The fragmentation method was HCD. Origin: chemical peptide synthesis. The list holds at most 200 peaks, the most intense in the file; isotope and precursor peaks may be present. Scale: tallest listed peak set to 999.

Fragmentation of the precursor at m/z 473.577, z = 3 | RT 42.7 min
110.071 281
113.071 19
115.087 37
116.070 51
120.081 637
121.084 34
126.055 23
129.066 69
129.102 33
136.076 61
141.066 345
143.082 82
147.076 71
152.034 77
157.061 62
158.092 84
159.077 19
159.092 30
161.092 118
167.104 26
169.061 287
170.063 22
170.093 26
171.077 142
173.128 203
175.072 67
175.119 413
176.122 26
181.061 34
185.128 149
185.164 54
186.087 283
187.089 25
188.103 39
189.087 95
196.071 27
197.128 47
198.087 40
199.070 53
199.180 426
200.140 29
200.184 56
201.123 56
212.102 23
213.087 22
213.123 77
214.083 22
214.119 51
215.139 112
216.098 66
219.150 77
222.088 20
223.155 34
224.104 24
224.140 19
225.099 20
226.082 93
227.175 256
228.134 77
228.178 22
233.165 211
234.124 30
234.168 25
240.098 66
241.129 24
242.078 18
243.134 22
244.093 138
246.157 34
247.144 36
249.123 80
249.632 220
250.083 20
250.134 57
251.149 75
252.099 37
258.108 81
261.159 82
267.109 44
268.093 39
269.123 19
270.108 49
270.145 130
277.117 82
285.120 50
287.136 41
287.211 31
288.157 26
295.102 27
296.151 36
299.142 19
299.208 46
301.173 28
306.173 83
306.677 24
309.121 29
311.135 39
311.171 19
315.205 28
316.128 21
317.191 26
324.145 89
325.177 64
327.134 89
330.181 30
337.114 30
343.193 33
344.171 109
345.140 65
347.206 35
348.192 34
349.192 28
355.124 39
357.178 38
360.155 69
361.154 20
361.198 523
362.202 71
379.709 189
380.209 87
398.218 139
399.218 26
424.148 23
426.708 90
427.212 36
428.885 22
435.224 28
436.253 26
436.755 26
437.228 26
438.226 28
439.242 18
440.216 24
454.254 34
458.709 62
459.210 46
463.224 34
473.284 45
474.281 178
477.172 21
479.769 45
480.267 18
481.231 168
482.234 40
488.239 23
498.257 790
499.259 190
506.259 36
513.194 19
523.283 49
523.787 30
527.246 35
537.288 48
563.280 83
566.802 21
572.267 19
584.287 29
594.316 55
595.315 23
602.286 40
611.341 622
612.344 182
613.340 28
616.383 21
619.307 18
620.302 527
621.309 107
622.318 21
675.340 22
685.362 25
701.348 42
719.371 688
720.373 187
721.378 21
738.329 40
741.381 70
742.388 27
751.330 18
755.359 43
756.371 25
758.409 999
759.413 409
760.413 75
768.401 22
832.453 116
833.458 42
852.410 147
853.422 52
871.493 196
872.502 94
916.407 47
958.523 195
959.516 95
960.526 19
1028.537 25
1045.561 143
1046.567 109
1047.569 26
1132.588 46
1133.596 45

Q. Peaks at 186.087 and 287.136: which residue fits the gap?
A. The gap amounts to 101.049; the matching residue is threonine (T) at residue mass 101.048.

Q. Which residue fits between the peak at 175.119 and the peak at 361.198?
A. Subtraction gives 186.079, which matches the residue mass of tryptophan (W) (186.079).

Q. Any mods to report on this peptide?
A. Negative.

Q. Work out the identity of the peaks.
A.
175.119	y1
361.198	y2
498.257	y3
249.632	y3^2+
611.341	y4
306.173	y4^2+
758.409	y5
379.709	y5^2+
871.493	y6
436.253	y6^2+
958.523	y7
479.769	y7^2+
1045.561	y8
523.283	y8^2+
1132.588	y9
566.802	y9^2+
186.087	b2
287.136	b3
344.171	y2-NH3
481.231	y3-NH3
594.316	y4-NH3
741.381	y5-NH3
1028.537	y8-NH3
169.061	b2-NH3
269.123	b3-H2O
270.108	b3-NH3
158.092	a2
147.076	int. SS-CO
157.061	int. SS-H2O
161.092	int. TS-CO
171.077	int. TS-H2O
173.128	int. SI-CO
175.072	int. SS
188.103	int. NT-CO
189.087	int. TS
198.087	int. NT-H2O
201.123	int. SI
216.098	int. NT
223.155	int. LH-CO
233.165	int. IF-CO
251.149	int. LH
261.159	int. IF
270.145	int. SSI-H2O
288.157	int. SSI
296.151	int. HW-CO
324.145	int. HW
330.181	int. SIF-H2O
348.192	int. SIF
398.218	int. FLH
435.224	int. SSIF
437.228	int. LHW
110.071	immonium H
120.081	immonium F
159.092	immonium W
121.084	immonium F iso1
170.063	b2-NH3 iso1
176.122	y1 iso1
187.089	b2 iso1
234.168	int. IF-CO iso1
250.134	y3^2+ iso1
306.677	y4^2+ iso1
362.202	y2 iso1
380.209	y5^2+ iso1
399.218	int. FLH iso1
436.755	y6^2+ iso1
480.267	y7^2+ iso1
482.234	y3-NH3 iso1
499.259	y3 iso1
523.787	y8^2+ iso1
595.315	y4-NH3 iso1
612.344	y4 iso1
742.388	y5-NH3 iso1
759.413	y5 iso1
760.413	y5 iso2
872.502	y6 iso1
1046.567	y8 iso1
1047.569	y8 iso2
1133.596	y9 iso1

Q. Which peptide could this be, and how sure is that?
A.
  ANTSSSIFLHWR, 99%

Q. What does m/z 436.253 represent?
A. The peak at m/z 436.253 is y6^2+: the last 6 residues (IFLHWR), charge 2+.

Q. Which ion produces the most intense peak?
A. Peak at m/z 758.409, assigned y5: the last 5 residues (FLHWR), charge 1+.

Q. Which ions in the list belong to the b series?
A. b2 and b3.

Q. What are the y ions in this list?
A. y1, y2, y3, y4, y5, y6, y7, y8 and y9.